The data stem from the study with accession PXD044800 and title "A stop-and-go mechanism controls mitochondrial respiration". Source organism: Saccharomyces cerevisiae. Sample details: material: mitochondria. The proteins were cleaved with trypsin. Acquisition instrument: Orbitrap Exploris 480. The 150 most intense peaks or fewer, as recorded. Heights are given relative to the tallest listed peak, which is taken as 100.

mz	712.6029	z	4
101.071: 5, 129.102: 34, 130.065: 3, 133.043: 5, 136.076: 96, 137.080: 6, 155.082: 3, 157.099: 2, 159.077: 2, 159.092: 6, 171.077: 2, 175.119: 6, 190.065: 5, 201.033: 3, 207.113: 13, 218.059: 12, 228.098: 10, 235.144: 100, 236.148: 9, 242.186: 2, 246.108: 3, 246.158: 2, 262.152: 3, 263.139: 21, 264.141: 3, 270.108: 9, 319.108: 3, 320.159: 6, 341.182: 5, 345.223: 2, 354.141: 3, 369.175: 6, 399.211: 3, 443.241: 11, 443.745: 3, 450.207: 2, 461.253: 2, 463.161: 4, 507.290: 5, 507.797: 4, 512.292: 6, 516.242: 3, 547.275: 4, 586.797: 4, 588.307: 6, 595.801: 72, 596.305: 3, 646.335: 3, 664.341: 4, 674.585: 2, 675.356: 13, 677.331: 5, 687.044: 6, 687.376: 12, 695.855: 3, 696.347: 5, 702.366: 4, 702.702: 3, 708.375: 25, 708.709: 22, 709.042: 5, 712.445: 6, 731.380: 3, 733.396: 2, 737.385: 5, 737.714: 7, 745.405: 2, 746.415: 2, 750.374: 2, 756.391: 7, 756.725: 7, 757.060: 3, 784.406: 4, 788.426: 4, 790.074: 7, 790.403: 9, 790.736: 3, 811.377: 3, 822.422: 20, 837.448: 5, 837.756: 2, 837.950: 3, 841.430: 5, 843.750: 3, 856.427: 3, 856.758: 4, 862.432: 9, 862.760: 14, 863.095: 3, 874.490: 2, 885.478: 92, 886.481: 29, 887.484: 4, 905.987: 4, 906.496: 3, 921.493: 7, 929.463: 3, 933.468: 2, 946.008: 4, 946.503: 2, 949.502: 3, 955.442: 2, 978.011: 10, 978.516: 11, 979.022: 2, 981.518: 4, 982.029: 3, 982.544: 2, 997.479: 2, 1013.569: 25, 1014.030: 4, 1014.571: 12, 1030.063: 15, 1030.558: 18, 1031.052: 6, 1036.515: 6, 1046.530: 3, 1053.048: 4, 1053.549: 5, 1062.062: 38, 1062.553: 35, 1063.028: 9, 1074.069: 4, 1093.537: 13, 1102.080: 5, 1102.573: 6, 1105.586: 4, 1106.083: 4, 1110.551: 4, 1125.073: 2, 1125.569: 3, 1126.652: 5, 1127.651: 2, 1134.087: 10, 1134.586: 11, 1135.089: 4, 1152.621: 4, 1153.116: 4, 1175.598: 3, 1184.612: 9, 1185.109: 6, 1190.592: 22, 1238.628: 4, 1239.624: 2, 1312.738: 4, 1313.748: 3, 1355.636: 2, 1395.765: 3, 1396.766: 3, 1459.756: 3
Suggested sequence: YVGC[Carbamidomethyl]TGSPAGSHTIM[Oxidation]WLKPTVNEVAR 99%
Modified residues: carbamidomethylation on C4 and oxidation on M15; Chemical formula: C124H195N35O38S2; Calculated mass: 2846.3844 Da; Precursor error: -0.7 ppm; Matched intensity: 69%; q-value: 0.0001; Protein's organism: Saccharomyces cerevisiae; Order taken from the database: Y1-V2, P8-A9, T13-I14, N22-E23
Peak labels:
int. VG-CO: 129.10
imm. C(cam): 133.04
imm. Y: 136.08
imm. Y isotope: 137.08
int. VG: 157.10
int. TG: 159.08
imm. W: 159.09
y1+: 175.12
int. GC[Carbamidomethyl]-CO: 190.07
int. GC[Carbamidomethyl]: 218.06
int. TGS-H2O: 228.10
a2+: 235.14
a2+ isotope: 236.15
int. LK: 242.19
int. TGS: 246.11
y2+: 246.16
b2+: 263.14
b2+ isotope: 264.14
int. GC[Carbamidomethyl]T: 319.11
b3+: 320.16
y3+: 345.22
y8++: 443.24
y8++ isotope: 443.75
int. PAGSH: 450.21
y9++: 507.29
y9++ isotope: 507.80
y5+: 588.31
y6+: 687.38
y19+++: 708.38
y19+++ isotope: 708.71
y19+++ 2nd isotope: 709.04
y20+++: 737.39
y20+++ isotope: 737.71
y21+++: 756.39
y21+++ isotope: 756.73
y21+++ 2nd isotope: 757.06
y7+: 788.43
y22+++: 790.07
y22+++ isotope: 790.40
y22+++ 2nd isotope: 790.74
y14++: 837.45
y14++ isotope: 837.95
y24+++: 862.43
y24+++ isotope: 862.76
y24+++ 2nd isotope: 863.10
y8+: 885.48
y8+ isotope: 886.48
y8+ 2nd isotope: 887.48
y15++: 905.99
y15++ isotope: 906.50
y17-CH4SO++: 946.01
y17-CH4SO++ isotope: 946.50
y16++: 949.50
y17++: 978.01
y17++ isotope: 978.52
y17++ 2nd isotope: 979.02
y9+: 1013.57
y9+ isotope: 1014.57
y19-CH4SO++: 1030.06
y19-CH4SO++ isotope: 1030.56
y19-CH4SO++ 2nd isotope: 1031.05
y19-H2O++: 1053.05
y19-H2O++ isotope: 1053.55
y19++: 1062.06
y21-CH4SO++: 1102.08
y21-CH4SO++ isotope: 1102.57
y20++: 1105.59
y20++ isotope: 1106.08
y21-H2O++: 1125.07
y21-H2O++ isotope: 1125.57
y10+: 1126.65
y10+ isotope: 1127.65
y21++: 1134.09
y21++ isotope: 1134.59
y21++ 2nd isotope: 1135.09
y22-H2O++: 1175.60
y22++: 1184.61
y22++ isotope: 1185.11
y11+: 1312.74
y11+ isotope: 1313.75
y12-CH4SO+: 1395.77
y12-CH4SO+ isotope: 1396.77
y12+: 1459.76